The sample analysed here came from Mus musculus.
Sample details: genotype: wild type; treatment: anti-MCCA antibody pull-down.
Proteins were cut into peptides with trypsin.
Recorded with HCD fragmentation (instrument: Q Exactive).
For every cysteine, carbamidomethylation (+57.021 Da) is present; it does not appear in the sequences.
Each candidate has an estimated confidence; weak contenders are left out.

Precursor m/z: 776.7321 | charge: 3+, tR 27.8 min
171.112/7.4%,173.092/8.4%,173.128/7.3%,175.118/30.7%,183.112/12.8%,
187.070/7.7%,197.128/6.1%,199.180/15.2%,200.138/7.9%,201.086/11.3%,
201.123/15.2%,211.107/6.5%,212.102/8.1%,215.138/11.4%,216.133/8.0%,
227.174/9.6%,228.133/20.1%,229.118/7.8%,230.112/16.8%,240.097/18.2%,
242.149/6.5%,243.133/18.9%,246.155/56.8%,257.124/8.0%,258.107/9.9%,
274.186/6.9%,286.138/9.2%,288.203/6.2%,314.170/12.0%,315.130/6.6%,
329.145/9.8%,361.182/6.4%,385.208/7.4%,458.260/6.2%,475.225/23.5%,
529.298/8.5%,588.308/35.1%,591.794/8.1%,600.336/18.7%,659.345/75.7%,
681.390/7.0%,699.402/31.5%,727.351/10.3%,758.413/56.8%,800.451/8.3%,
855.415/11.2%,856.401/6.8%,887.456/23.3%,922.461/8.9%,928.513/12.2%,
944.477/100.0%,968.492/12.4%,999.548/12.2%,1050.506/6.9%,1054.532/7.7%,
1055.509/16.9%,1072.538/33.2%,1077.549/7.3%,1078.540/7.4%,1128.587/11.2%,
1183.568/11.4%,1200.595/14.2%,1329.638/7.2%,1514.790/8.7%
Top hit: SKLEAAVTQAEQQGEVALNDAR - confident, 99%
Modifications: none
Molecular formula: C96H162N30O37
Calculated mass: 2327.1717 Da
Precursor error: +1.2 ppm
Backbone bonds with an ion: 19 of 21
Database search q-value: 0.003
Specificity: one end was not made by the enzyme
Interpreted peaks:
- 175.118: y1
- 246.155: y2
- 361.182: y3
- 475.225: y4
- 588.308: y5
- 659.345: y6
- 758.413: y7
- 887.456: y8
- 944.477: y9
- 1072.538: y10
- 1200.595: y11
- 1329.638: y12
- 216.133: b2
- 458.260: b4
- 529.298: b5
- 600.336: b6
- 699.402: b7
- 800.451: b8
- 928.513: b9
- 999.548: b10
- 1128.587: b11
- 1054.532: y10-H2O
- 1055.509: y10-NH3
- 1183.568: y11-NH3
- 591.794: y11-H2O^2
- 681.390: b7-H2O
- 171.112: internal AV
- 173.092: internal EA-CO
- 173.128: internal VT-CO
- 183.112: internal VT-H2O
- 187.070: internal GE
- 200.138: internal LN-CO
- 201.086: internal EA
- 201.123: internal VT
- 211.107: internal EV-H2O
- 212.102: internal TQ-H2O
- 215.138: internal LE-CO
- 228.133: internal LN
- 229.118: internal EV
- 230.112: internal TQ
- 240.097: internal EQ-H2O
- 242.149: internal AAV
- 243.133: internal LE
- 257.124: internal QQ
- 258.107: internal EQ
- 286.138: internal GEV
- 314.170: internal LEA
- 315.130: internal QGE
- 329.145: internal QAE
- 385.208: internal LEAA